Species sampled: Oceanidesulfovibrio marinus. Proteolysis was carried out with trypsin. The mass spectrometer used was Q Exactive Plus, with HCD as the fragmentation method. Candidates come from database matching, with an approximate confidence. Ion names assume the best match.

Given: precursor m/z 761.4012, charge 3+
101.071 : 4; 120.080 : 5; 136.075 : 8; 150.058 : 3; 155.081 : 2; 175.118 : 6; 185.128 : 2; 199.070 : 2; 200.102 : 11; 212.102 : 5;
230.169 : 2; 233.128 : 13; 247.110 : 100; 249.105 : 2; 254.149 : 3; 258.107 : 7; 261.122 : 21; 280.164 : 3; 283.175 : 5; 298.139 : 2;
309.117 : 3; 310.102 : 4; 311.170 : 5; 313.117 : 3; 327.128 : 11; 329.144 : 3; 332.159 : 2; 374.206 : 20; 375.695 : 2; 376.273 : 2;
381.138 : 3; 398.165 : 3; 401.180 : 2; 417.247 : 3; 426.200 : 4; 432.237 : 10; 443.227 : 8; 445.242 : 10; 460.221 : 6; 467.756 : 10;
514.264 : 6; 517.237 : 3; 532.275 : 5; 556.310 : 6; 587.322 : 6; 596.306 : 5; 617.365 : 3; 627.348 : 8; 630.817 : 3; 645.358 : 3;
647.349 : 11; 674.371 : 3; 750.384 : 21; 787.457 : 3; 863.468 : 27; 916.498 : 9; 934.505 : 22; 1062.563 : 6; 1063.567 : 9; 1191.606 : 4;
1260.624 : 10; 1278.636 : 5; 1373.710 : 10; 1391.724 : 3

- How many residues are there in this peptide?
  18 residues.

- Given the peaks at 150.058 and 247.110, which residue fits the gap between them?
  Difference 97.052, in line with proline (P) (residue mass 97.053).

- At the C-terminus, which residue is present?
  The residue is methionine (M).

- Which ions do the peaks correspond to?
  150.06 y1 | 247.11 y2 | 587.32 b3 | 750.38 b4 | 863.47 b5 | 934.51 b6 | 1062.56 b7 | 1191.61 b8 | 1278.64 b9 | 1391.72 b10 | 916.50 b6-H2O | 1260.62 b9-H2O | 1373.71 b10-H2O | 185.13 int. LA | 200.10 int. AQ | 233.13 int. PY-CO | 258.11 int. QE | 261.12 int. PY | 329.14 int. AQE | 374.21 int. IPY | 445.24 int. PYLA | 532.28 int. PYLAS | 645.36 int. PYLASL | 101.07 imm(Q) | 136.08 imm(Y) | 230.17 intact tag

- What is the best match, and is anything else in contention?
  (tmt)-VEEYLAQESIPYLASLPM (confidence 99%)